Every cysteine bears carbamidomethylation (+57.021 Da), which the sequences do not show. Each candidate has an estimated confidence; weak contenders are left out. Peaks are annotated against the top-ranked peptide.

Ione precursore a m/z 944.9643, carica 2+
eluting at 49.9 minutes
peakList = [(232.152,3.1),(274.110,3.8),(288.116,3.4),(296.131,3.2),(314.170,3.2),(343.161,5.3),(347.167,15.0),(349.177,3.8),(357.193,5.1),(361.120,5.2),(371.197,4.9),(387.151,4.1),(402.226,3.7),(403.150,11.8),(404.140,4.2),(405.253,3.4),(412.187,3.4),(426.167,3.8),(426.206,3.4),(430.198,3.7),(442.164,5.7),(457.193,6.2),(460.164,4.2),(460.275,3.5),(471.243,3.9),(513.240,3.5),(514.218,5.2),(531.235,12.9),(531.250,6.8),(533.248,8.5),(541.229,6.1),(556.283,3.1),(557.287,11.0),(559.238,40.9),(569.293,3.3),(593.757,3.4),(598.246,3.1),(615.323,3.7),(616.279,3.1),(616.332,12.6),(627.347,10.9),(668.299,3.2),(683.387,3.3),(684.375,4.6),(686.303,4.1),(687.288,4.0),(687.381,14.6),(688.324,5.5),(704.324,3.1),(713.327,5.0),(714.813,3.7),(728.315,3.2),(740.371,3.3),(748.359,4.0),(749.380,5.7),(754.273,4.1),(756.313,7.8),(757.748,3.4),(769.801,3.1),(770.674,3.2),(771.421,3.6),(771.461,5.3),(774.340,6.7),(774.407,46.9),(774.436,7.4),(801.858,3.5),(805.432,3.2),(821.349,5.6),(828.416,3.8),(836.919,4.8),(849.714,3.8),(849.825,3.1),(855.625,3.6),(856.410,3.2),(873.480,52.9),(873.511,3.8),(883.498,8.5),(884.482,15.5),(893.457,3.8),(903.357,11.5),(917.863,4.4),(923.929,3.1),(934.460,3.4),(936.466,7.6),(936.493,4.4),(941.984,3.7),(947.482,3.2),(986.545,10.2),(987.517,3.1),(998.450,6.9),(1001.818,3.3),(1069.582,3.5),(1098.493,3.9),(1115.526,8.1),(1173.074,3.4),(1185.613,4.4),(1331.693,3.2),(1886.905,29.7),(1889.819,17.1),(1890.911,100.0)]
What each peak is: 347.17: y3 | 616.33: y6 | 687.38: y7 | 774.41: y8 | 873.48: y9 | 986.55: y10 | 836.92: y17++ | 288.12: b3 | 403.15: b4 | 460.16: b5 | 559.24: b6 | 774.34: b8 | 903.36: b9 | 1115.53: b11 | 828.42: y17-NH3++ | 442.16: b5-H2O | 541.23: b6-H2O | 756.31: b8-H2O | 998.45: b10-H2O | 1098.49: b11-NH3 | 531.24: a6 | 936.47: precursor-NH3++ | 343.16: internal ADGV
Match: DTADGVSQELVSAGLVDGR (0.99)
Molecular formula: C77H129N23O32
Calculated monoisotopic mass: 1887.9174 Da
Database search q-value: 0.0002
Observed mass: 1887.914 Da
Stretches of unproven order: D1-T2, S7-Q8, G14-V16, D17-R19

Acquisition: Experimental condition: extract: PBS wash with protease inhibitors. Digestion was done with trypsin. Tandem mass spectra were obtained on timsTOF Pro.